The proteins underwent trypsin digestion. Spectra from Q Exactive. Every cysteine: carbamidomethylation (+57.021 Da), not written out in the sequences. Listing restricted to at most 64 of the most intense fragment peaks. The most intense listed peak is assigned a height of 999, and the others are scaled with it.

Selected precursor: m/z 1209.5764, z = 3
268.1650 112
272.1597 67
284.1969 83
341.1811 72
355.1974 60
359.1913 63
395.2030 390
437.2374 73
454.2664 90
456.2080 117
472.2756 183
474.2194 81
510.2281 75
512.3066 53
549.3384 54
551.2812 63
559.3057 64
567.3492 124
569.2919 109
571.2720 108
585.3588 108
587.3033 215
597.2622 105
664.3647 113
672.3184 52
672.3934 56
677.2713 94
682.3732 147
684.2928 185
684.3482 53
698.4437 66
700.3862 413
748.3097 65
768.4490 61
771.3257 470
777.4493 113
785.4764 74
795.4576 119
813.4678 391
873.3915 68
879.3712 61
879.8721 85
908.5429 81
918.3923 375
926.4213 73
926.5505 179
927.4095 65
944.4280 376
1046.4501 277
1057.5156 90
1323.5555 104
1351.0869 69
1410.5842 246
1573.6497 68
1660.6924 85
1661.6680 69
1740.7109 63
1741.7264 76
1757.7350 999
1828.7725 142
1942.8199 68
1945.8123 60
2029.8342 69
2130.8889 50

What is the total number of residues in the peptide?
The peptide is 34 residues long.

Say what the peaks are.
395.2030 → y3
510.2281 → y4
597.2622 → y5
684.2928 → y6
771.3257 → y7
918.3923 → y8
1046.4501 → y9
1323.5555 → y11
1410.5842 → y12
1573.6497 → y13
1660.6924 → y14
1757.7350 → y15
879.3712 → y15²⁺
1828.7725 → y16
1942.8199 → y17
2029.8342 → y18
2130.8889 → y19
1351.0869 → y25²⁺
474.2194 → b5
587.3033 → b6
700.3862 → b7
813.4678 → b8
926.5505 → b9
1740.7109 → y15-NH3
456.2080 → b5-H2O
569.2919 → b6-H2O
682.3732 → b7-H2O
795.4576 → b8-H2O
908.5429 → b9-H2O
559.3057 → a6
672.3934 → a7
785.4764 → a8
268.1650 → int PVA
272.1597 → int TGL
284.1969 → int GLL
355.1974 → int PVAS
359.1913 → int ISTG
571.2720 → int PVASTD
879.8721 → y15²⁺ isotope
1741.7264 → y15-NH3 isotope

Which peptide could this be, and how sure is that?
DISTGLLLLPVASTDTSNAPSYSNYQFSSSN(deam)GRY
Certainty: 99%

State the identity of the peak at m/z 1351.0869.
The signal at m/z 1351.0869 corresponds to y25²⁺, namely the last 25 residues (PVASTDTSNAPSYSNYQFSSSNGRY), charge 2+.

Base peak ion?
m/z 1757.7350 is assigned as y15, that is, the last 15 residues (PSYSNYQFSSSNGRY), charge 1+.